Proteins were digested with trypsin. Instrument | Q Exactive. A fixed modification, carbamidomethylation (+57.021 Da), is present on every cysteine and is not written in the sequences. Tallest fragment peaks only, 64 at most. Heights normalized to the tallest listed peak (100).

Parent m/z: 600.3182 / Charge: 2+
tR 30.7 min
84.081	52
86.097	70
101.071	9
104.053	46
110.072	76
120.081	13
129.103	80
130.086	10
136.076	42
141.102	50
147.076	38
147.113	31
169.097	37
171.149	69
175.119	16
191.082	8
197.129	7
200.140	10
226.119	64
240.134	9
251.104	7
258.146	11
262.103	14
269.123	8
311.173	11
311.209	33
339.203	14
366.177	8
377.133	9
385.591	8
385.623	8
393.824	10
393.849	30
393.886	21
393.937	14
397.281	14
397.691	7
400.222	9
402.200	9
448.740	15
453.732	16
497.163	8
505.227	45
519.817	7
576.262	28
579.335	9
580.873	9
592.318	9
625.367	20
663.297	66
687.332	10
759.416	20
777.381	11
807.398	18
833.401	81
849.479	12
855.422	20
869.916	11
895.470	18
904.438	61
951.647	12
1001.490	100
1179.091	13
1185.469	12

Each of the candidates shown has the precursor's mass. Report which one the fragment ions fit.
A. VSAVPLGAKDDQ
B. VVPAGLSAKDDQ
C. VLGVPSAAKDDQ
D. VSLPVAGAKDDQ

The peptide is VVPAGLSAKDDQ (B).

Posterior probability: 0.99
Assignments: 84.08 (imm K-NH3) | 86.10 (imm L/I) | 101.07 (imm Q) | 147.08 (y1+) | 171.15 (a2+) | 226.12 (int PAG) | 240.13 (int GLS-H2O) | 258.15 (int GLS) | 262.10 (y2+) | 339.20 (int PAGL) | 377.13 (y3+) | 402.20 (int SAKD) | 505.23 (y4+) | 576.26 (y5+) | 663.30 (y6+) | 833.40 (y8+) | 904.44 (y9+) | 1001.49 (y10+)